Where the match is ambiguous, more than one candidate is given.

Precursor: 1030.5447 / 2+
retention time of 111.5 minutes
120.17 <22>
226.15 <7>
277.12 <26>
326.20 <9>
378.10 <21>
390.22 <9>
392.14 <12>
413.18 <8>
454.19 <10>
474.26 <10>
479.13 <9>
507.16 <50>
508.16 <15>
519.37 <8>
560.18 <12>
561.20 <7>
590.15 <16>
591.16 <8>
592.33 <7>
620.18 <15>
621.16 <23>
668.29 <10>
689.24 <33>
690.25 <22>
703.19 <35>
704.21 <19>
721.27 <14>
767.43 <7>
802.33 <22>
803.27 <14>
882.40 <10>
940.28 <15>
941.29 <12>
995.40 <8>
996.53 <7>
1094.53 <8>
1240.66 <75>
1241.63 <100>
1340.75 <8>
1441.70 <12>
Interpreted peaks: 474.26 [y4]; 1240.66 [y11]; 621.16 [y11++]; 378.10 [b3]; 507.16 [b4]; 620.18 [b5]; 721.27 [b6]; 703.19 [b6-H2O]; 802.33 [b7-H2O]; 479.13 [a4]; 120.17 [Imm-F]; 508.16 [b4 isotope]; 704.21 [b6-H2O isotope]; 803.27 [b7-H2O isotope]
Proposed peptides:
1) DDFEITVPQIDTLVDIVK 90%
Theoretical neutral mass: 2059.0725 Da
Precursor error: +1.1 ppm
Bond coverage: 6 of 17
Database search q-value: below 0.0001
Order not shown by the fragments: D1-F3, P8-V14, D15-K18

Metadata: In terms of species, the sample is from Salmonella phage SPN3US. Conditions of this sample: material: cells; medium: M9CA medium with glucose. Enzymatic digestion was performed using trypsin. The mass spectrometer was Orbitrap Fusion Lumos. Fragments were measured at unit resolution, so match them within 0.5 m/z.